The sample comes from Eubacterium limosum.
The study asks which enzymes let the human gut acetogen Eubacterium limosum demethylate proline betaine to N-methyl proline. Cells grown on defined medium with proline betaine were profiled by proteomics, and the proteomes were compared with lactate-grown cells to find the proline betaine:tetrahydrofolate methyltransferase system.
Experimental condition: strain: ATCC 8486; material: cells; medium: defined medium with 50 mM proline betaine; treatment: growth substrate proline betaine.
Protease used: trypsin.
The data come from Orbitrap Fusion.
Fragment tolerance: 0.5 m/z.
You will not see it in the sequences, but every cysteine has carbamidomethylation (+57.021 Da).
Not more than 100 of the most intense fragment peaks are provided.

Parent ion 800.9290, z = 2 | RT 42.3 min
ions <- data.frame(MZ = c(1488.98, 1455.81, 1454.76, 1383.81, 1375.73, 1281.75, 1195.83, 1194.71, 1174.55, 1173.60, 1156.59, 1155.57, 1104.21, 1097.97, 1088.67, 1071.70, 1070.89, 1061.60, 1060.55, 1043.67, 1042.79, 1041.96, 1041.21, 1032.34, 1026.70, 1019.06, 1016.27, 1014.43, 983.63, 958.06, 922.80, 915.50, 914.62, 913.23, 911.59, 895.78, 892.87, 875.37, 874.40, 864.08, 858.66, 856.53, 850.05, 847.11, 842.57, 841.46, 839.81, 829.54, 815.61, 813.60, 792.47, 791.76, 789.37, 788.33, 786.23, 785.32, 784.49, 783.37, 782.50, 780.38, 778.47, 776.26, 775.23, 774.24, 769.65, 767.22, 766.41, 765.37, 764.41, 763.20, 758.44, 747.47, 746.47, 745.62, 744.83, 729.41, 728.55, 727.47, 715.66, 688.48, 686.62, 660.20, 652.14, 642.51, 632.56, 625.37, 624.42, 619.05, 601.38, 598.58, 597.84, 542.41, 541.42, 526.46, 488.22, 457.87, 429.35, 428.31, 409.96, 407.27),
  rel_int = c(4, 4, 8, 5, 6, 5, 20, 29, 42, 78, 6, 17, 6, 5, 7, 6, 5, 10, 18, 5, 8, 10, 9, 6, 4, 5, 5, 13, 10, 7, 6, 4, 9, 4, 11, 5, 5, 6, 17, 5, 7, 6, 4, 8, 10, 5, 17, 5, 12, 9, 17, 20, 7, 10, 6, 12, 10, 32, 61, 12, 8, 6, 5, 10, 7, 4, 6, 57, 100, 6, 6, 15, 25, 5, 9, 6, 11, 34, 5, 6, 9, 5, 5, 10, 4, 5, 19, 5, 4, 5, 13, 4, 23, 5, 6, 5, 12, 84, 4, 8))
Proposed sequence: GFDSPWLAWIPIAK [secure, 99%]
Molecular formula: C80H113N17O18 | Calculated monoisotopic mass: 1599.8449 Da | Mass error: -0.9 ppm | Explained intensity: 40% | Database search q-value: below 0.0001 | Measured neutral mass: 1599.843 Da | Residues the ladder does not order: G1-D3, P5-W6, L7-A8, P11-I12
Peaks accounted for: 407.27 b(4) | 428.31 y(4) | 429.35 y(4) isotope | 541.42 y(5) | 542.41 y(5) isotope | 597.84 y(10)^2+ | 727.47 y(6) | 728.55 y(6) isotope | 785.32 b(7)-18 | 786.23 b(7)-18 isotope | 791.76 parent-18^2+ | 874.40 b(8) | 875.37 b(8) isotope | 911.59 y(8) | 1060.55 b(9) | 1061.60 b(9) isotope | 1155.57 b(10)-18 | 1156.59 b(10)-18 isotope | 1173.60 b(10) | 1174.55 b(10) isotope | 1194.71 y(10) | 1195.83 y(10) isotope | 1281.75 y(11) | 1383.81 b(12) | 1454.76 b(13) | 1455.81 b(13) isotope